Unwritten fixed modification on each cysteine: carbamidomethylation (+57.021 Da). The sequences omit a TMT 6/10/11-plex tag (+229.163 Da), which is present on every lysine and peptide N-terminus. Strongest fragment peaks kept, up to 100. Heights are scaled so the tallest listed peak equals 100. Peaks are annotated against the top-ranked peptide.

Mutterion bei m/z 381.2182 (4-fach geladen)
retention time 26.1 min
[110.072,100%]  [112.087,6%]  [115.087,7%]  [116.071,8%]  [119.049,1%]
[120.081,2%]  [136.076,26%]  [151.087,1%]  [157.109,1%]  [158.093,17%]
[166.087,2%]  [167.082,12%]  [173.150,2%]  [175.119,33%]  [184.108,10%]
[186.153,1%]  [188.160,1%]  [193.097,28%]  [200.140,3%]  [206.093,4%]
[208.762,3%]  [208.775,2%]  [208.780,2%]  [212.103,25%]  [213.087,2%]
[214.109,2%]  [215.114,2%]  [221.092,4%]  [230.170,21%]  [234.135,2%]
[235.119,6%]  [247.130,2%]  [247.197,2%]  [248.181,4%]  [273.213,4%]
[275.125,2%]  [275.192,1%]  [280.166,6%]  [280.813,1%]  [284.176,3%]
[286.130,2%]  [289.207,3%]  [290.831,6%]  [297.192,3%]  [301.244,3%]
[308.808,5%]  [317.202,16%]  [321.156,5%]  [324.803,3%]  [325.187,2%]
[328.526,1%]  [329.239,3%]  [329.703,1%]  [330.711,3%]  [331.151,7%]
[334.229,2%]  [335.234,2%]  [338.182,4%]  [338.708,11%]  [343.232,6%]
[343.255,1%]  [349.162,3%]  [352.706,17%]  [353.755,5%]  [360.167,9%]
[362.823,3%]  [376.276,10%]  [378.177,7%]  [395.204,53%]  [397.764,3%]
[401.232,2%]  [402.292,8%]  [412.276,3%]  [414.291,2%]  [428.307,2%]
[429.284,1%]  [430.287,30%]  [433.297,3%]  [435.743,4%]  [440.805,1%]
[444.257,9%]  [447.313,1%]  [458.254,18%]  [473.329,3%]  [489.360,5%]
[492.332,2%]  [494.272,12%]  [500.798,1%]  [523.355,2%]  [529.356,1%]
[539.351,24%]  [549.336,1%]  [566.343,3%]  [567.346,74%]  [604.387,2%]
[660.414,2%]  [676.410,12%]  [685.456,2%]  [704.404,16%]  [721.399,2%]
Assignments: imm(H) at 110.072, imm(R-NH3) at 112.087, imm(Y) at 136.076, y(1)-H2O+ at 157.109, y(1)-NH3+ at 158.093, y(1)+ at 175.119, internal PN-CO at 184.108, internal GY-CO at 193.097, internal PN at 212.103, internal GY at 221.092, tag ion at 230.170, internal HP at 235.119, internal HH-CO at 247.130, internal HH at 275.125, b(3)++ at 284.176, a(1)+ at 289.207, b(1)+ at 317.202, y(2)-NH3+ at 321.156, internal PNI at 325.187, y(2)+ at 338.182, internal HPN at 349.162, b(4)++ at 352.706, y(3)-NH3+ at 378.177, y(3)+ at 395.204, b(5)++ at 401.232, a(2)+ at 402.292, b(2)-H2O+ at 412.276, b(2)+ at 430.287, b(6)++ at 458.254, y(4)+ at 494.272, a(3)+ at 539.351, b(3)-H2O+ at 549.336, b(3)+ at 567.346, a(4)+ at 676.410, b(4)+ at 704.404, y(6)+ at 721.399
Sequences that fit:
* SLHHPNIVGYR, 99%
PTMs: only the fixed ones; Chemical formula: C66[13C]4H109N20[15N]O17; Calculated mass: 1520.8415 Da; Error: +1.4 ppm; Cleavages seen: 10 of 10; Protein match: Lymphokine-activated killer T-cell-originated protein kinase (PBK, Q96KB5); Position in protein: 91-101; Protein's organism: Homo sapiens; Observed mass: 1520.844 Da; Residues whose order the peaks leave open: none

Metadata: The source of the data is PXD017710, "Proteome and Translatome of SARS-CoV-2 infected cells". The analysed material came from Homo sapiens. Recorded for this sample: run type: fraction series; material: cells; fraction: 8. Proteins were digested with trypsin. The spectra come from Q Exactive HF, and fragmentation was by HCD.